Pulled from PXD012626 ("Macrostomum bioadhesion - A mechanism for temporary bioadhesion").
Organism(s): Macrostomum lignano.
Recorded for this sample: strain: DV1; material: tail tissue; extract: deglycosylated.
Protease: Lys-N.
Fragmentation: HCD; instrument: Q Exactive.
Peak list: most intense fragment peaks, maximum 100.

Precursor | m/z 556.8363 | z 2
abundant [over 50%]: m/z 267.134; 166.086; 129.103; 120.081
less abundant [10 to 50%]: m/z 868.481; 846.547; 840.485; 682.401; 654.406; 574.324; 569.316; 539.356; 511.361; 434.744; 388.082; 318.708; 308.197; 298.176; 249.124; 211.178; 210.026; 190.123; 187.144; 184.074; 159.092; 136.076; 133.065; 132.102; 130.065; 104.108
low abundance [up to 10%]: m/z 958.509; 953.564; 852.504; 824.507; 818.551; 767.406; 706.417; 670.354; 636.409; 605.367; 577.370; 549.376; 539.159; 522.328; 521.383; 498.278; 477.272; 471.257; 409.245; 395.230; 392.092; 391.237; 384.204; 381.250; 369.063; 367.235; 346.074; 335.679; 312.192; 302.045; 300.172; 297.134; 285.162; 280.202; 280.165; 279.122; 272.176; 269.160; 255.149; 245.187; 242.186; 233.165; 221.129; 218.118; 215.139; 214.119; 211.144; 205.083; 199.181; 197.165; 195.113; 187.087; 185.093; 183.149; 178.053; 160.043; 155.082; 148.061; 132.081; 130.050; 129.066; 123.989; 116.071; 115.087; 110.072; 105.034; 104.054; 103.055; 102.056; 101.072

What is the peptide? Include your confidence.
- KIPSLPPITF - 0.90

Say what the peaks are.
imm F: 120.081
y1: 166.086
b2: 242.186
y2-H2O: 249.124
y2: 267.134
internal-IPS-H2O: 280.165
internal-IPS: 298.176
internal-LPP: 308.197
internal-PIT: 312.192
b6²⁺: 318.708
b7²⁺: 367.235
internal-PSLP: 395.230
b4-NH3: 409.245
y4: 477.272
a5: 511.361
b5-NH3: 522.328
b5: 539.356
y5: 574.324
internal-PSLPPI: 605.367
b6: 636.409
a8: 818.551
b8: 846.547

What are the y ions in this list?
y1, y2, y4 and y5.

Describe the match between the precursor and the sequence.
Calculated m/z 556.8393 implies an error of -5.5 ppm.

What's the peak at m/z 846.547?
mz=846.547; ion=b8; description=the first 8 residues (KIPSLPPI), charge 1+

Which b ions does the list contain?
b2, b5, b6, b7 and b8.